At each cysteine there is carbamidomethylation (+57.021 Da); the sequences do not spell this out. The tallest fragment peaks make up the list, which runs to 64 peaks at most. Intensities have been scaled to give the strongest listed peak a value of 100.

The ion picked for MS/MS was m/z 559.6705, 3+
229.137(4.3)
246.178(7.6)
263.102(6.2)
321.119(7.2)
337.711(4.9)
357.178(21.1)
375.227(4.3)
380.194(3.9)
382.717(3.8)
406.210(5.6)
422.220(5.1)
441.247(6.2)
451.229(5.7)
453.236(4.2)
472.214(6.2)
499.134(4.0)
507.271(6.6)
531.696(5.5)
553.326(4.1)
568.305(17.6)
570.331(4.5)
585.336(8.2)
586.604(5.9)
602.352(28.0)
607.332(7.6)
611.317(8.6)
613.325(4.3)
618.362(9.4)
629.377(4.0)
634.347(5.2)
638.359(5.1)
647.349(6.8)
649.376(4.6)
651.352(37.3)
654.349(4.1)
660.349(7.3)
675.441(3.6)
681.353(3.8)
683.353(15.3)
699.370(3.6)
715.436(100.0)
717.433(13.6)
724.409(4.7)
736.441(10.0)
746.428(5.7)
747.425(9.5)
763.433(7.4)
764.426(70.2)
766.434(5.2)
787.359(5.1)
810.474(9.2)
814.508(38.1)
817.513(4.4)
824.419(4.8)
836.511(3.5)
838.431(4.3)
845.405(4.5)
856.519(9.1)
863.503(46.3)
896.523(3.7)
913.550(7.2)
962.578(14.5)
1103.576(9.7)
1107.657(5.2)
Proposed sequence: VPVPNGSLVVLNLEVK (probable)
PTMs: none | Chemical formula: C77H133N19O22 | Calculated monoisotopic mass: 1675.9873 Da | Cleavages seen: 7 of 15 | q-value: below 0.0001
Marked peaks: 246.178 y2, 375.227 y3, 602.352 y5, 715.436 y6, 814.508 y7, 651.352 b7, 764.426 b8, 863.503 b9, 962.578 b10, 585.336 y5-17, 746.428 b8-18, 736.441 a8, 357.178 NLE internal

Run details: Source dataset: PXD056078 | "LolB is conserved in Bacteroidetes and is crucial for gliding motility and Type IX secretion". Sample origin: Flavobacterium johnsoniae. Digested with trypsin. Acquisition instrument: timsTOF Pro.